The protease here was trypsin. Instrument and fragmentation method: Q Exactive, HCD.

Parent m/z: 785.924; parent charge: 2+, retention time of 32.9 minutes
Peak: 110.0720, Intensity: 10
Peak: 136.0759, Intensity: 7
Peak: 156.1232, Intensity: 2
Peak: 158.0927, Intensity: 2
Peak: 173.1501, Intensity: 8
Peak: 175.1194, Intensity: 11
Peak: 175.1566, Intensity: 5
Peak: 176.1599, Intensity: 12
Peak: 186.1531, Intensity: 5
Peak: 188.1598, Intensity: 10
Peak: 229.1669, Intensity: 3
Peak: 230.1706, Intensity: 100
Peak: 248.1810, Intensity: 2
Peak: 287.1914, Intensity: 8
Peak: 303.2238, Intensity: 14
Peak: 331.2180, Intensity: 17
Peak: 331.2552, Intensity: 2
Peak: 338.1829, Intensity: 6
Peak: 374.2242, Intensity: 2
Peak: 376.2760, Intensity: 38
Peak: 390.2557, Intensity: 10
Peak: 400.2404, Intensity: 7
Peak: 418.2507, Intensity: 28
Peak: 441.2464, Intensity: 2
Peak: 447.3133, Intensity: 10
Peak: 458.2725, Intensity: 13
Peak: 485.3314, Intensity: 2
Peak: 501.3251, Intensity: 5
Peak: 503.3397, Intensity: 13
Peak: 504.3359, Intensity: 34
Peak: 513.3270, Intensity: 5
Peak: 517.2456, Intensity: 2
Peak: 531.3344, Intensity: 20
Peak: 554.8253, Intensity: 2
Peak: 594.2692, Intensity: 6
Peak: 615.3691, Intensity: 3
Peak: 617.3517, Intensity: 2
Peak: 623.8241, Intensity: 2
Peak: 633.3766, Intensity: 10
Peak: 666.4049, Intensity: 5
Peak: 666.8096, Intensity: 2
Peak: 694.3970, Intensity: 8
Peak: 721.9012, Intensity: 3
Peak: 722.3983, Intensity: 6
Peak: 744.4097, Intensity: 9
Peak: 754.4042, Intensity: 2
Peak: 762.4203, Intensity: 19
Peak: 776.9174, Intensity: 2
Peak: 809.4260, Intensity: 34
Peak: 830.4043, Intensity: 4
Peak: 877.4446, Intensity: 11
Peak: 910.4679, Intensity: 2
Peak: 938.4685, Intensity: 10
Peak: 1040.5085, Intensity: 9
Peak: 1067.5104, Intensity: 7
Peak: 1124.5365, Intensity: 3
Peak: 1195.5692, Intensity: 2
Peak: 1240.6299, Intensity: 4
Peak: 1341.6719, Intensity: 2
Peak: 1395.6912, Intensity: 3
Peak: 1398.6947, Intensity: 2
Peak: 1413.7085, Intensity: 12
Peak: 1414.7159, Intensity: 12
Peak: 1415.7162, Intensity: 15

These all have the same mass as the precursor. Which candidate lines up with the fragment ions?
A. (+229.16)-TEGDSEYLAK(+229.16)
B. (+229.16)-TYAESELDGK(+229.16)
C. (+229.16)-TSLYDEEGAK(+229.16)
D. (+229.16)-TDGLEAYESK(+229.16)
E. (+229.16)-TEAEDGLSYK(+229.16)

Result: C, (+229.16)-TSLYDEEGAK(+229.16).

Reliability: very high, 99%
Labelled peaks:
136.0759	immonium Y
230.1706	whole tag
303.2238	a1
331.2180	b1
376.2760	y1
390.2557	a2
400.2404	b2-H2O
418.2507	b2
447.3133	y2
503.3397	a3
504.3359	y3
513.3270	b3-H2O
531.3344	b3
615.3691	y4-H2O
633.3766	y4
666.4049	a4
694.3970	b4
744.4097	y5-H2O
762.4203	y5
776.9174	prec-H2O 2+
809.4260	b5
877.4446	y6
910.4679	a6
938.4685	b6
1040.5085	y7
1067.5104	b7
1124.5365	b8
1195.5692	b9
1240.6299	y9